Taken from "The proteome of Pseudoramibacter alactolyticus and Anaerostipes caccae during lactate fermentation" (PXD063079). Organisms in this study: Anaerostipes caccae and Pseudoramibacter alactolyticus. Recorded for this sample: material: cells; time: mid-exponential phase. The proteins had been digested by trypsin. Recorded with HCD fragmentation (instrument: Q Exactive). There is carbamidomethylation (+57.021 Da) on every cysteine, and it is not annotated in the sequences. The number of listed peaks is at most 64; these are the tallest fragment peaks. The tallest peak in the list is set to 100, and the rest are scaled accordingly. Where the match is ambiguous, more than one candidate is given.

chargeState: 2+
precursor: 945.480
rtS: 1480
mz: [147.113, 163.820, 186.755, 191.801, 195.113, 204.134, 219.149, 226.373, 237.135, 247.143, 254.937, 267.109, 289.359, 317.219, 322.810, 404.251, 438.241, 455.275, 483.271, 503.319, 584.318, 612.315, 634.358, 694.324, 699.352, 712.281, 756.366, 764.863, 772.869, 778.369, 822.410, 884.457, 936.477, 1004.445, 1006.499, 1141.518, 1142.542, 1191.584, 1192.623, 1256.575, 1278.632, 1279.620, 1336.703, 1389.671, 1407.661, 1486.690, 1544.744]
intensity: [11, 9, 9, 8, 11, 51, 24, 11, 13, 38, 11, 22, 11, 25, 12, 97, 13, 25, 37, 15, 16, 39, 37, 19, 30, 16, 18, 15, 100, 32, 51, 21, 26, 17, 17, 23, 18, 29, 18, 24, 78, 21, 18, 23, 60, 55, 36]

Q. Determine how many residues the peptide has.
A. A total of 17 residues.

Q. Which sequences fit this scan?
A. {"FVVHESGKQEDMVSLGK": 0.99}

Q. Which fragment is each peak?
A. 147.11 y1, 204.13 y2, 219.15 a2, 237.14 internal-VH, 247.14 b2, 267.11 internal-HE, 317.22 y3, 404.25 y4, 455.28 a4, 483.27 b4, 503.32 y5, 584.32 a5, 612.32 b5, 634.36 y6, 694.32 b12(2+), 699.35 b6, 756.37 b7, 772.87 y14(2+), 778.37 b14-H2O(2+), 822.41 y15(2+), 884.46 b8, 936.48 p-H2O(2+), 1006.50 y9, 1191.58 y11, 1256.58 b11, 1278.63 y12, 1389.67 y13-H2O, 1407.66 y13, 1486.69 b13, 1544.74 y14

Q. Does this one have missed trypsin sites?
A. Number missed: 1, directly after K8.